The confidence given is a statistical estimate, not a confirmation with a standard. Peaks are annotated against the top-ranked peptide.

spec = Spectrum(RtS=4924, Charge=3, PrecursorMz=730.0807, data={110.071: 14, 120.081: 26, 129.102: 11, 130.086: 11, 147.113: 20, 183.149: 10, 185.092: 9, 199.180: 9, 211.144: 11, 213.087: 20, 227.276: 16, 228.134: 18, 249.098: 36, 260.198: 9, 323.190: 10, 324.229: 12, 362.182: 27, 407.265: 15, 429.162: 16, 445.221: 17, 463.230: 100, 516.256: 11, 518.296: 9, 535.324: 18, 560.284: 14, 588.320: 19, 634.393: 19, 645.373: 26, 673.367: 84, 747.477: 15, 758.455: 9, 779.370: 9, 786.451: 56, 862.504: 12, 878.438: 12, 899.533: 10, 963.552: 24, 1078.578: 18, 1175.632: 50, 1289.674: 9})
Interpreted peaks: 463.230 = b4 | 673.367 = b6 | 786.451 = b7 | 1175.632 = y10 | 249.098 = b2 | 362.182 = b3 | 645.373 = a6 | 120.081 = imm. F | 963.552 = y8 | 147.113 = y1 | 213.087 = int. PD | 588.320 = y10²⁺ | 634.393 = y5 | 228.134 = int. IN | 535.324 = y4 | 1078.578 = y9 | 445.221 = b4-H2O | 429.162 = int. PDTD | 747.477 = y6 | 407.265 = y3 | 110.071 = imm. H | 560.284 = b5 | 862.504 = y7 | 324.229 = int. PIL | 211.144 = int. PI | 130.086 = y1-NH3 | 129.102 = y1-H2O | 183.149 = int. PI-CO | 899.533 = b8 | 758.455 = a7 | 260.198 = y2 | 518.296 = y4-NH3 | 185.092 = int. PD-CO | 1289.674 = y11
Match: (pyro)-QHITPILINPDTDLVQFLK
Estimated confidence: high, 90%
Error: +12.0 ppm; Bonds covered: 17 of 18; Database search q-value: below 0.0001; Stretches of unproven order: Q1-H2

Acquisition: Proteins were cut into peptides with trypsin. For these spectra the fragmentation method was HCD.